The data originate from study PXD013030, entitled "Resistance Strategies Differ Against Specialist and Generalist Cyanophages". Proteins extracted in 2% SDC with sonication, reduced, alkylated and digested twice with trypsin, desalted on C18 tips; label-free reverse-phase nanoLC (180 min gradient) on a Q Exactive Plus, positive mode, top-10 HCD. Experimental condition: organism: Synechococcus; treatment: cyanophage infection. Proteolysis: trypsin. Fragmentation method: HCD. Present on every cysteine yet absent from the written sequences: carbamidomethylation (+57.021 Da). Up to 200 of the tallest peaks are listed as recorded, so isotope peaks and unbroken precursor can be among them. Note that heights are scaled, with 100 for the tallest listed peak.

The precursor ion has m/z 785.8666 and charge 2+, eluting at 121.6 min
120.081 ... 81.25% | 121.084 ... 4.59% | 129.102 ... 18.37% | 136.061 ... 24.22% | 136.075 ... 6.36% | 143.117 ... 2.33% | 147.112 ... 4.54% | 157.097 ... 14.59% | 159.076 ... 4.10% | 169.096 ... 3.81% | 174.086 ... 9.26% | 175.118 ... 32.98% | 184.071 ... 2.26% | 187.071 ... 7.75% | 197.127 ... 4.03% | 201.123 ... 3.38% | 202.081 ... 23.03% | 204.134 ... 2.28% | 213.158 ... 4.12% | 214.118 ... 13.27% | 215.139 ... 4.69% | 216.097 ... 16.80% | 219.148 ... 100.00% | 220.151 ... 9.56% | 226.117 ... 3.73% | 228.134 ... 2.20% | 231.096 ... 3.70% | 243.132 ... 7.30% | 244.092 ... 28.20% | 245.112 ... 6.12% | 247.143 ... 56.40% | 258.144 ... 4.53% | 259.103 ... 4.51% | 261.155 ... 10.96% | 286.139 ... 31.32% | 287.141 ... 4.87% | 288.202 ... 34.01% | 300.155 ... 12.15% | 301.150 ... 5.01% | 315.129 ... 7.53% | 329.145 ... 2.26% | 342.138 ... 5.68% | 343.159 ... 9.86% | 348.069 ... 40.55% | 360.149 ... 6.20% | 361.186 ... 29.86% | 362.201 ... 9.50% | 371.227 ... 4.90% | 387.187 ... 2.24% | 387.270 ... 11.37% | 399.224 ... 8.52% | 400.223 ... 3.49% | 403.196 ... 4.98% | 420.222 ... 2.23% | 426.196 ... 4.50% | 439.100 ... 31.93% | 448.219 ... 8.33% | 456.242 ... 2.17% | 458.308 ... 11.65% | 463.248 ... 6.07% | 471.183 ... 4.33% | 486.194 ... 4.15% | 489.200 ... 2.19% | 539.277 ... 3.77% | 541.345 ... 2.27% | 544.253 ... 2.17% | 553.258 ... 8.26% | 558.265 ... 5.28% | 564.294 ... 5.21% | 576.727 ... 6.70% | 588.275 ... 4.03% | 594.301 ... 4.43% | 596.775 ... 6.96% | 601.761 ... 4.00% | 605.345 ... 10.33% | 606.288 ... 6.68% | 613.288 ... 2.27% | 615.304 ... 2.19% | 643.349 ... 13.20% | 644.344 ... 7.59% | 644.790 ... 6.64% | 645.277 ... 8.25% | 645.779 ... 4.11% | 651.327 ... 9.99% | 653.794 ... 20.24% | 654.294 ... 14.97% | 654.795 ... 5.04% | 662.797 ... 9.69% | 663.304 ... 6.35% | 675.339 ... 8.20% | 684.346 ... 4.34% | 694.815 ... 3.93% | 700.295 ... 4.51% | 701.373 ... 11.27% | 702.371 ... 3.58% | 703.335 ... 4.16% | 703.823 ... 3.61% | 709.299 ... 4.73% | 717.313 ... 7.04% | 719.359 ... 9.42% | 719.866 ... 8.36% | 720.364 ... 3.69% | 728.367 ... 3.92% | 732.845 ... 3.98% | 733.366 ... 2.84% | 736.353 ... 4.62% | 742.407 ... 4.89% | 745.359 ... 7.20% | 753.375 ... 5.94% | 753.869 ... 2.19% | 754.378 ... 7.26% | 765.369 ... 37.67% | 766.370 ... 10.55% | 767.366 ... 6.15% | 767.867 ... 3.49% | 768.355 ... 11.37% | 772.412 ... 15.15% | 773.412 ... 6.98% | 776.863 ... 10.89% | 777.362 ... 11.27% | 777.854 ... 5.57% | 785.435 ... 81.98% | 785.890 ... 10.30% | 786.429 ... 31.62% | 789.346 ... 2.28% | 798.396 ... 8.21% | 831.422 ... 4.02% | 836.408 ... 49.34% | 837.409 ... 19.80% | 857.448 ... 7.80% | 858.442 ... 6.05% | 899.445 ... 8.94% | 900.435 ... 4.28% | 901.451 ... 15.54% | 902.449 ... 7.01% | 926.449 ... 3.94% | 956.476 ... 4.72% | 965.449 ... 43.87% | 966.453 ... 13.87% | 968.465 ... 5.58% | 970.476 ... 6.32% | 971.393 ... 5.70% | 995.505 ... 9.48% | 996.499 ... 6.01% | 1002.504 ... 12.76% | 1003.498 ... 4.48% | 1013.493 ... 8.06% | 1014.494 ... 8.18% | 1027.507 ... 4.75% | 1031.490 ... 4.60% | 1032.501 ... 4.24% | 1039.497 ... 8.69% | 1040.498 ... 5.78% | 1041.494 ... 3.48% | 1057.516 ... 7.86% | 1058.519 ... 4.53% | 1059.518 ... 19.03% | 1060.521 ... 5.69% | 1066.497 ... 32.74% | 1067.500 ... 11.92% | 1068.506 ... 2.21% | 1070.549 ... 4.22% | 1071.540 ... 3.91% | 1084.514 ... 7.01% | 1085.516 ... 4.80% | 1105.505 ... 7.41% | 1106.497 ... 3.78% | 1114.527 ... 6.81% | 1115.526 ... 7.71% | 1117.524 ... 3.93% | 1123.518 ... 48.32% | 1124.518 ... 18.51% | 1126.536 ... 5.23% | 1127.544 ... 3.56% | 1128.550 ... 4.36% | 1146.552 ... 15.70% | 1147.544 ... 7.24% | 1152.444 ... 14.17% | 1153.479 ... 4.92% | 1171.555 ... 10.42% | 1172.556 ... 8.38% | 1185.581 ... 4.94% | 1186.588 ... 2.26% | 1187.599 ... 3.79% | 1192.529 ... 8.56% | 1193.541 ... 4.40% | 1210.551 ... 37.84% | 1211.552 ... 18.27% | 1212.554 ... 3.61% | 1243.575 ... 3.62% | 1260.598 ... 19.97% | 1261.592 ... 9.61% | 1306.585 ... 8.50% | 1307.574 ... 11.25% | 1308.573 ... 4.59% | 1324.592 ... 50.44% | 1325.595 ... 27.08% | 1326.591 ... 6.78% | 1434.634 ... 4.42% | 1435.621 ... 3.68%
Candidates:
1. FVNSGTEACM[Oxidation]AVLR	99%
Elemental formula: C65H107N19O22S2
Monoisotopic mass: 1569.7279 Da
Precursor error: -5.9 ppm
Explained intensity: 56%
Backbone bonds with an ion: 12 of 13
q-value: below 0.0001
Observed mass: 1569.719 Da
Explained peaks:
mz,ion
175.118,y1
288.202,y2
387.270,y3
458.308,y4
605.345,y5
765.369,y6
836.408,y7
965.449,y8
1066.497,y9
1123.518,y10
1210.551,y11
1324.592,y12
662.797,y12(2+)
247.143,b2
361.186,b3
448.219,b4
606.288,b6
541.345,y5-CH4SO
701.373,y6-CH4SO
772.412,y7-CH4SO
901.451,y8-CH4SO
1002.504,y9-CH4SO
1059.518,y10-CH4SO
1105.505,y10-H2O
553.258,y10-H2O(2+)
1146.552,y11-CH4SO
1192.529,y11-H2O
596.775,y11-H2O(2+)
1260.598,y12-CH4SO
1306.585,y12-H2O
1307.574,y12-NH3
653.794,y12-H2O(2+)
703.335,y13-H2O(2+)
703.823,y13-NH3(2+)
588.275,b6-H2O
717.313,b7-H2O
219.148,a2
420.222,a4
753.869,prec-CH4SO(2+)
776.863,prec-H2O(2+)
159.076,int. GT
174.086,int. NS-CO
184.071,int. NS-H2O
202.081,int. NS
213.158,int. VL
214.118,int. VN
231.096,int. TE
259.103,int. NSG
301.150,int. VNS
360.149,int. NSGT
120.081,imm. F
121.084,imm. F iso1
220.151,a2 iso1
654.294,y12-H2O(2+) iso1
654.795,y12-H2O(2+) iso2
663.304,y12(2+) iso1
702.371,y6-CH4SO iso1
766.370,y6 iso1
767.366,y6 iso2
773.412,y7-CH4SO iso1
777.362,prec-H2O(2+) iso1
837.409,y7 iso1
902.449,y8-CH4SO iso1
966.453,y8 iso1
1060.521,y10-CH4SO iso1
1067.500,y9 iso1
1068.506,y9 iso2
1124.518,y10 iso1
1193.541,y11-H2O iso1
1211.552,y11 iso1
1212.554,y11 iso2
1261.592,y12-CH4SO iso1
1308.573,y12-NH3 iso1
1325.595,y12 iso1
1326.591,y12 iso2